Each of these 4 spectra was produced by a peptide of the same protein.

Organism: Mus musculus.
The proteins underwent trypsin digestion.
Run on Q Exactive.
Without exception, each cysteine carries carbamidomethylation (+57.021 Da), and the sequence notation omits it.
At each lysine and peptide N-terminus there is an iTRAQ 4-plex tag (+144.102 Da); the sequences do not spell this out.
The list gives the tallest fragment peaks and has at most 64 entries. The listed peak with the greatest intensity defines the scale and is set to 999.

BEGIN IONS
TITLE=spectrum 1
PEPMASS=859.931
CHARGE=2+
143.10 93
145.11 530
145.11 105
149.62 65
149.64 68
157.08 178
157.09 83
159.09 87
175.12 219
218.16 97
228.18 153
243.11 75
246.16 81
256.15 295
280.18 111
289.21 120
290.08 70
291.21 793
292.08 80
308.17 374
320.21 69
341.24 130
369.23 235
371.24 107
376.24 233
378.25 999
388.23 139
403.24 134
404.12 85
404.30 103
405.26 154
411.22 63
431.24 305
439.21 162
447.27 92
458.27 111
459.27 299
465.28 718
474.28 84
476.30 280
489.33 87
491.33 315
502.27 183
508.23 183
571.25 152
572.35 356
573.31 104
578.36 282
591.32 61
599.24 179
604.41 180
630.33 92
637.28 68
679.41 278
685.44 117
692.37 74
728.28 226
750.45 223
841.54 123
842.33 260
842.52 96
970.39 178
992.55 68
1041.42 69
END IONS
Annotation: 291.21 [y1]; 405.26 [y2]; 476.30 [y3]; 591.32 [y4]; 692.37 [y5]; 246.16 [b1]; 431.24 [b3]; 502.27 [b4]; 573.31 [b5]; 630.33 [b6]; 388.23 [y2-17]; 459.27 [y3-17]; 218.16 [a1]; 403.24 [a3]; 474.28 [a4]; 145.11 [whole tag]
ID: TGQAAGFSYTDANK
Est. probability: 99%

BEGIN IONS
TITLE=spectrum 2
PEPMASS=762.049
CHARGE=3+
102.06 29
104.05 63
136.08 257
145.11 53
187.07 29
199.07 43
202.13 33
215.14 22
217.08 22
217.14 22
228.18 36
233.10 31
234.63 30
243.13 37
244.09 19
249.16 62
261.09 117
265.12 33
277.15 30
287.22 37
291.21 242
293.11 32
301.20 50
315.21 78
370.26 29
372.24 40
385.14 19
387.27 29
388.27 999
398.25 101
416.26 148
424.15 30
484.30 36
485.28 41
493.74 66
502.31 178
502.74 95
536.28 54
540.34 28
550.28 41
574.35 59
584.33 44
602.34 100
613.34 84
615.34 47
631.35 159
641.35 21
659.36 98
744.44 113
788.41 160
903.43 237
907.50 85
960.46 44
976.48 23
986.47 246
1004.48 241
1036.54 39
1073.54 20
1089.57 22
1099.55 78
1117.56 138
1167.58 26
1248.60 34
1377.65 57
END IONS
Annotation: 291.21 [y1]; 388.27 [y2]; 502.31 [y3]; 631.35 [y4]; 744.44 [y5]; 907.50 [y6]; 1036.54 [y7]; 1167.58 [y8]; 202.13 [b1]; 315.21 [b2]; 416.26 [b3]; 602.34 [b4]; 659.36 [b5]; 788.41 [b6]; 903.43 [b7]; 1004.48 [b8]; 1117.56 [b9]; 1248.60 [b10]; 1377.65 [b11]; 370.26 [y2-18]; 484.30 [y3-18]; 485.28 [y3-17]; 613.34 [y4-18]; 398.25 [b3-18]; 584.33 [b4-18]; 641.35 [b5-18]; 986.47 [b8-18]; 1099.55 [b9-18]; 287.22 [a2]; 574.35 [a4]; 976.48 [a8]; 1089.57 [a9]; 187.07 [internal GE]; 199.07 [internal DT-18]; 215.14 [internal IT]; 217.08 [internal DT]; 233.10 [internal ME-28]; 243.13 [internal LE]; 244.09 [internal EN]; 249.16 [internal YL-28]; 261.09 [internal ME]; 265.12 [internal EY-28]; 277.15 [internal YL]; 293.11 [internal EY]; 424.15 [internal MEY]; 102.06 [imm E]; 104.05 [imm M]; 136.08 [imm Y]; 145.11 [whole tag]
ID: GITWGEDTLMEYLENPK
Est. probability: 99%

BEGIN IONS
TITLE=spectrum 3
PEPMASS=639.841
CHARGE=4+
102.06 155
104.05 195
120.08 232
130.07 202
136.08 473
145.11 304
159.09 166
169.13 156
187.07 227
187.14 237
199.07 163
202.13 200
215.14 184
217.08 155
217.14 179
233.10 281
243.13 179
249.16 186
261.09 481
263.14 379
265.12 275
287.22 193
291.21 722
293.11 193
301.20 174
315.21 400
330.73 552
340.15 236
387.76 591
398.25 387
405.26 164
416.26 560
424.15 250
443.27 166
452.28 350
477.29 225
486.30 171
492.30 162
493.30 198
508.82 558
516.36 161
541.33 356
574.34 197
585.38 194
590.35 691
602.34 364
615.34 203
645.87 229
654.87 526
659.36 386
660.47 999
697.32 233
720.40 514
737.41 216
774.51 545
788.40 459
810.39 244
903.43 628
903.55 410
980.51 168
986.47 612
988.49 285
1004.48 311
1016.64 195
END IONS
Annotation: 291.21 [y1]; 660.47 [y3]; 330.73 [y3^2]; 774.51 [y4]; 387.76 [y4^2]; 903.55 [y5]; 452.28 [y5^2]; 1016.64 [y6]; 508.82 [y6^2]; 590.35 [y7^2]; 654.87 [y8^2]; 720.40 [y9^2]; 202.13 [b1]; 315.21 [b2]; 416.26 [b3]; 602.34 [b4]; 659.36 [b5]; 788.40 [b6]; 903.43 [b7]; 1004.48 [b8]; 443.27 [y5-18^2]; 645.87 [y8-18^2]; 398.25 [b3-18]; 986.47 [b8-18]; 287.22 [a2]; 574.34 [a4]; 187.07 [internal GE]; 187.14 [internal IT-28]; 199.07 [internal DT-18]; 215.14 [internal IT]; 217.08 [internal DT]; 233.10 [internal ME-28]; 243.13 [internal LE]; 261.09 [internal ME]; 265.12 [internal EY-28]; 293.11 [internal EY]; 424.15 [internal MEY]; 102.06 [imm E]; 104.05 [imm M]; 136.08 [imm Y]; 159.09 [imm W]; 145.11 [whole tag]
ID: GITWGEDTLMEYLENPKK
Est. probability: 99%

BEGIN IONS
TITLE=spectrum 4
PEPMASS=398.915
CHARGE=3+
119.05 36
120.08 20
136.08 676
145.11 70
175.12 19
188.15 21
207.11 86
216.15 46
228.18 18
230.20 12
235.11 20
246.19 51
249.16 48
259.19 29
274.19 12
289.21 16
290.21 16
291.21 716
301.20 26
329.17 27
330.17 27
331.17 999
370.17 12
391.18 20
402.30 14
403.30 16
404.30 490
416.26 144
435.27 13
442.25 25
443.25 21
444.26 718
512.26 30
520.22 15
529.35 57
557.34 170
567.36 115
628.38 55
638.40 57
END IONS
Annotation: 291.21 [y1]; 404.30 [y2]; 567.36 [y3]; 638.40 [y4]; 216.15 [b1]; 331.17 [b2]; 444.26 [b3]; 557.34 [b4]; 628.38 [b5]; 274.19 [y1-17]; 188.15 [a1]; 416.26 [a3]; 529.35 [a4]; 207.11 [internal AY-28]; 235.11 [internal AY]; 136.08 [imm Y]; 145.11 [whole tag]
ID: ADLIAYLK
Est. probability: 99%

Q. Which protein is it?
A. Cytochrome c, somatic (Cycs, P62897).

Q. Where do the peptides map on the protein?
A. TGQAAGFSYTDANK (41-54), GITWGEDTLMEYLENPK (57-73), GITWGEDTLMEYLENPKK (57-74), ADLIAYLK (93-100).

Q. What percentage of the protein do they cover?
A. Covered: 40 of 105 residues = 38%.